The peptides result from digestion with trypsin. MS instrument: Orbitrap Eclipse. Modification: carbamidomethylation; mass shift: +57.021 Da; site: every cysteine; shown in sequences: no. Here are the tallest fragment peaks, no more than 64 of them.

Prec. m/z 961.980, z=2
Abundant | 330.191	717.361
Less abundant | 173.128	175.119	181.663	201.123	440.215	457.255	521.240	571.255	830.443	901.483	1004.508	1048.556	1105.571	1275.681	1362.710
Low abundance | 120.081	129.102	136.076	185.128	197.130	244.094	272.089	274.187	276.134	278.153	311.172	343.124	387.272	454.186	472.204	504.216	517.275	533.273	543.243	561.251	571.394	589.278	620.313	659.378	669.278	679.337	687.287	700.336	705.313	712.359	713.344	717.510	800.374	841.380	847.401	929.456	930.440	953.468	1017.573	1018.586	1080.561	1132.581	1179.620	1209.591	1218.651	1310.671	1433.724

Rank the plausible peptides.
SLSDSASGLGFAIPVNEMK (confidence 99%)

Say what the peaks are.
278.153 -> y2; 521.240 -> y4; 620.313 -> y5; 717.361 -> y6; 830.443 -> y7; 901.483 -> y8; 1048.556 -> y9; 1105.571 -> y10; 1218.651 -> y11; 1275.681 -> y12; 1362.710 -> y13; 201.123 -> b2; 561.251 -> b6; 705.313 -> b8; 129.102 -> y1-18; 504.216 -> y4-17; 700.336 -> y6-17; 472.204 -> b5-18; 543.243 -> b6-18; 687.287 -> b8-18; 800.374 -> b9-18; 173.128 -> a2; 953.468 -> precursor-17^2; 185.128 -> int. AI; 197.130 -> int. PV; 244.094 -> int. NE; 276.134 -> int. GFA; 311.172 -> int. PVN; 440.215 -> int. PVNE; 571.255 -> int. PVNEM; 120.081 -> imm. F

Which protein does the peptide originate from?
Probable serine protease HtrA1 (htrA1, O06291), residues 407 to 425.

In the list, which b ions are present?
b2, b6 and b8.

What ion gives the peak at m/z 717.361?
You are looking at y6 at m/z 717.361, which corresponds to the last 6 residues (PVNEMK), charge 1+.

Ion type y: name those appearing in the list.
y2, y4, y5, y6, y7, y8, y9, y10, y11, y12 and y13.